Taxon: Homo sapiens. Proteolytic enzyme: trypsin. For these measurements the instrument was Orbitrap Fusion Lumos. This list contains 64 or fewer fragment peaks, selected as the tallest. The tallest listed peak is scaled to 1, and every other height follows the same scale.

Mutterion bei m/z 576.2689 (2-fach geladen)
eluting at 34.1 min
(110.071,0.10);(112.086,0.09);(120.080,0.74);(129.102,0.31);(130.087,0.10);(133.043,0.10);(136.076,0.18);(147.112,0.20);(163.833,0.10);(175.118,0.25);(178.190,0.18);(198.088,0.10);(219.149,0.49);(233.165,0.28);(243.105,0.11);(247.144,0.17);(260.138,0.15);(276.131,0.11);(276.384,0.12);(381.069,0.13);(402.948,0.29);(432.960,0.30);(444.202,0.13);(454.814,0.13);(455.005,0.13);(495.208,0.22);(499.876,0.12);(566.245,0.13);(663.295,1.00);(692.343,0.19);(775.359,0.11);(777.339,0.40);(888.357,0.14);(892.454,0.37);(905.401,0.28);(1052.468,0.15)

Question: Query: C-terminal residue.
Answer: It is lysine (K).

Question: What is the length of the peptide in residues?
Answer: Its length is 10 residues.

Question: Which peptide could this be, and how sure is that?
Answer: VFQNPAGC[Carbamidomethyl]MK (very high, 99%)

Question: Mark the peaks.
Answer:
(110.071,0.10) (none);(112.086,0.09) (none);(120.080,0.74) (imm(F));(129.102,0.31) (y1-H2O);(130.087,0.10) (y1-NH3);(133.043,0.10) (imm(C(cam)));(136.076,0.18) (none);(147.112,0.20) (y1);(163.833,0.10) (none);(175.118,0.25) (none);(178.190,0.18) (none);(198.088,0.10) (none);(219.149,0.49) (a2);(233.165,0.28) (none);(243.105,0.11) (none);(247.144,0.17) (b2);(260.138,0.15) (none);(276.131,0.11) (none);(276.384,0.12) (none);(381.069,0.13) (none);(402.948,0.29) (none);(432.960,0.30) (none);(444.202,0.13) (none);(454.814,0.13) (none);(455.005,0.13) (none);(495.208,0.22) (y4);(499.876,0.12) (none);(566.245,0.13) (y5);(663.295,1.00) (y6);(692.343,0.19) (none);(775.359,0.11) (none);(777.339,0.40) (y7);(888.357,0.14) (y8-NH3);(892.454,0.37) (none);(905.401,0.28) (y8);(1052.468,0.15) (y9)

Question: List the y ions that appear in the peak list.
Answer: y1, y4, y5, y6, y7, y8 and y9.

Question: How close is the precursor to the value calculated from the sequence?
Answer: That is an error of -2.7 ppm, since the calculated m/z is 576.2704.